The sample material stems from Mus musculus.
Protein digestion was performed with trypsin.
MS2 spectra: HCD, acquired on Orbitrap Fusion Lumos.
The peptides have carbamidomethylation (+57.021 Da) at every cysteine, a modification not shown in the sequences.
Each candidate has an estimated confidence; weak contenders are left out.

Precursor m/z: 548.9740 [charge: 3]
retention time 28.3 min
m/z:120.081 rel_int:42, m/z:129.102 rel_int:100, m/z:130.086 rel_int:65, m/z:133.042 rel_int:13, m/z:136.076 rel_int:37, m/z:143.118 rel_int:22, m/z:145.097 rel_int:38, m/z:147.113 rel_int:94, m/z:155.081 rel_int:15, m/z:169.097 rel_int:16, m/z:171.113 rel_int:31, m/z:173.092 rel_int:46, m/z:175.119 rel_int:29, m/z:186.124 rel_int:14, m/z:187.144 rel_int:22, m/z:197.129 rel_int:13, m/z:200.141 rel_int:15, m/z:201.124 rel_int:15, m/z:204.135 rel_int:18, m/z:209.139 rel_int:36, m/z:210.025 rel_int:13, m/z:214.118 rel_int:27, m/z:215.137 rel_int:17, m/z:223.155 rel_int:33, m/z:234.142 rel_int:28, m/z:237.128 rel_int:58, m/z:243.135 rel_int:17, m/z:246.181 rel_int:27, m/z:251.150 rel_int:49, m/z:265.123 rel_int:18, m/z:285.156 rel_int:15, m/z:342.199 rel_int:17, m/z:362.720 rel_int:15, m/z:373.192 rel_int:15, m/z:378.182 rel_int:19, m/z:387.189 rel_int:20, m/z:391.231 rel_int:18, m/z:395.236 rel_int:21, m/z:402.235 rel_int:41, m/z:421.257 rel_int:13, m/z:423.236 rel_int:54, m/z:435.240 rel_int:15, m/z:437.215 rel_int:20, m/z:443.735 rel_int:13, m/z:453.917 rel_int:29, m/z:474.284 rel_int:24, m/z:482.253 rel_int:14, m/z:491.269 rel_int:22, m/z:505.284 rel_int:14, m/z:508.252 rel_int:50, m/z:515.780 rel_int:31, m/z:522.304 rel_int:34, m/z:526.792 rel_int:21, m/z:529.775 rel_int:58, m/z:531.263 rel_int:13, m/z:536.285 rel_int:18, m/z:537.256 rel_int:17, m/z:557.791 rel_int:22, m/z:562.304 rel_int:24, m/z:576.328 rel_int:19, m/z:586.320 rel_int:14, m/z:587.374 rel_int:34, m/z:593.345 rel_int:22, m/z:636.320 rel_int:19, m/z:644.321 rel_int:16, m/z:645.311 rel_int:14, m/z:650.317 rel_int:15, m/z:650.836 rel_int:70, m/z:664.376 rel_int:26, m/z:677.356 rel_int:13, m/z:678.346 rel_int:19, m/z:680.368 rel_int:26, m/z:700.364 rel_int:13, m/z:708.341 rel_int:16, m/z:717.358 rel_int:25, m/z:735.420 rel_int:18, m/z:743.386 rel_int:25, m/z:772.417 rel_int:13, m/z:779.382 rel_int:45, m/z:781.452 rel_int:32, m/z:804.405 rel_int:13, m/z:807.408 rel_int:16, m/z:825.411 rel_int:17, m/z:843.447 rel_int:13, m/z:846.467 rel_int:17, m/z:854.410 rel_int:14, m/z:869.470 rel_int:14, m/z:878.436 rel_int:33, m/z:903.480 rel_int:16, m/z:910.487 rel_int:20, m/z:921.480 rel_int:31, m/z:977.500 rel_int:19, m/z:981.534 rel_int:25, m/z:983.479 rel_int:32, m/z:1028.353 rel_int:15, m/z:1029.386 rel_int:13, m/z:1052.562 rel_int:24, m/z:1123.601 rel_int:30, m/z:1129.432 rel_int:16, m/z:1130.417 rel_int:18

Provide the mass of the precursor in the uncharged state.
Using (m/z − 1.00728) × 3, the mass is 1643.900 Da.

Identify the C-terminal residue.
Lysine, i.e. K.

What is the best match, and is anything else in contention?
1. TALHVAAAEGHIEVVK | 99%

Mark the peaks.
147.11 y1; 246.18 y2; 474.28 y4; 587.37 y5; 362.72 y6²⁺; 781.45 y7; 391.23 y7²⁺; 910.49 y8; 981.53 y9; 491.27 y9²⁺; 1052.56 y10; 526.79 y10²⁺; 1123.60 y11; 562.30 y11²⁺; 680.37 y13²⁺; 453.92 y13³⁺; 173.09 b2; 423.24 b4; 522.30 b5; 593.35 b6; 664.38 b7; 735.42 b8; 921.48 b10; 529.78 b11²⁺; 586.32 b12²⁺; 650.84 b13²⁺; 700.36 b14²⁺; 129.10 y1-H2O; 130.09 y1-NH3; 155.08 b2-H2O; 903.48 b10-H2O; 145.10 a2; 214.12 AAA internal; 342.20 IEV internal; 421.26 ALHV internal; 437.22 EGHI internal